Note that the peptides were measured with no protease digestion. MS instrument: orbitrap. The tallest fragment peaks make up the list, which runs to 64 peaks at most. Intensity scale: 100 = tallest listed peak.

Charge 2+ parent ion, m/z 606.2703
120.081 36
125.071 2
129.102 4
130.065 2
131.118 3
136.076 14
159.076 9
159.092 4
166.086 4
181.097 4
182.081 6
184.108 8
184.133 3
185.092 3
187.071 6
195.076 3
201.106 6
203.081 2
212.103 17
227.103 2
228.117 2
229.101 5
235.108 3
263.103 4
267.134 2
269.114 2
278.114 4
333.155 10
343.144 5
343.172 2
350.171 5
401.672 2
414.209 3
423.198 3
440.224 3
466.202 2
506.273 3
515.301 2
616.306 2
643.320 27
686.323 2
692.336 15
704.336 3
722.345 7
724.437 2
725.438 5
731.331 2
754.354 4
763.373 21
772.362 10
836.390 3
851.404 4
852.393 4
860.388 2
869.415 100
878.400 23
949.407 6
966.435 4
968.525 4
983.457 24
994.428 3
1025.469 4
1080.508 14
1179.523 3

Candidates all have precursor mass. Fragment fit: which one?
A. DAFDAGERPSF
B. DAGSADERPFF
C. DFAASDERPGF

It is A, DAFDAGERPSF. Series b and y, matched ions: 8 for A, 4 for B and 3 for C.

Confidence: secure, 99%
Explained peaks: 120.08 is Imm-F, 878.40 is y8, 763.37 is y7, 692.34 is y6, 159.08 is a2, 187.07 is b2, 350.17 is y3, 166.09 is y1, 1025.47 is y9, 414.21 is int AGER, 506.27 is y4, 235.11 is y2-H2O, 440.22 is int GERP, 343.17 is int GER, 860.39 is y8-H2O
Likely interfering peptide: MPNPEGRYTF (2+, m/z 606.28): 229.10 is b2, 267.13 is y2, 343.14 is b3, 643.32 is y5, 772.36 is y6, 869.42 is y7, 983.46 is y8, 1080.51 is y9